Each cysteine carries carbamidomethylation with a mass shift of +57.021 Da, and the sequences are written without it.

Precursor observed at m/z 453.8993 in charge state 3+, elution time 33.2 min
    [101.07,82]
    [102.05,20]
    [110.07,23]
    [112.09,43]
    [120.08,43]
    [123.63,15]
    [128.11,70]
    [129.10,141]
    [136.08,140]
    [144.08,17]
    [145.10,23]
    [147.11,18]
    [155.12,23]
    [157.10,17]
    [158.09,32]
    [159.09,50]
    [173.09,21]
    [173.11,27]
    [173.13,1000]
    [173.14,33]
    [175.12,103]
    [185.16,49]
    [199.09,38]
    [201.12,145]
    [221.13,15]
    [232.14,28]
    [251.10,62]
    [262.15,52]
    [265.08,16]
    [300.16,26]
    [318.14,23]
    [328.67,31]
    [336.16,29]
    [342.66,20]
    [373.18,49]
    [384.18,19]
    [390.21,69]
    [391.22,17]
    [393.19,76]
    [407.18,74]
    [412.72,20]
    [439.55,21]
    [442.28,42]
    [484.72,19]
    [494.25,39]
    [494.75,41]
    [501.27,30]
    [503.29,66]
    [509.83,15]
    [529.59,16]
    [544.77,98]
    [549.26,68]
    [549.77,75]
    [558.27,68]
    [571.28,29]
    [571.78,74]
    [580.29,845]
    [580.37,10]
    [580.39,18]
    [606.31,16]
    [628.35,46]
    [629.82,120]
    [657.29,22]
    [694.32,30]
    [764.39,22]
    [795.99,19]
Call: TVATYLGEIQSR + a sodium ion in place of a proton (+21.982 Da) (site open) (probable, 90%)
Neutral mass: 1358.676 Da
Peak annotations: Q immonium 101.07 | R-NH3 immonium 112.09 | Y immonium 136.08 | y1-NH3 158.09 | a2 173.13 | y1 175.12 | b2 201.12 | y2 262.15 | int(ATY-H2O) 318.14 | int(ATY) 336.16 | y3-NH3 373.18 | y3 390.21 | y7++ 412.72 | y8++ 494.25 | y8++ iso1 494.75 | y4 503.29 | y9++ 544.77 | y10-H2O++ 571.28 | y10-NH3++ 571.78 | y10++ 580.29 | y11++ 629.82 | y6-NH3 694.32

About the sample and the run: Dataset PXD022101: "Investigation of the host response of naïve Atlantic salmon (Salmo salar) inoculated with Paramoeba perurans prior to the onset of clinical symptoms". Sample from Salmo salar. Recorded for this sample: material: blood serum. The digestion used trypsin. These are HCD spectra acquired on Q Exactive.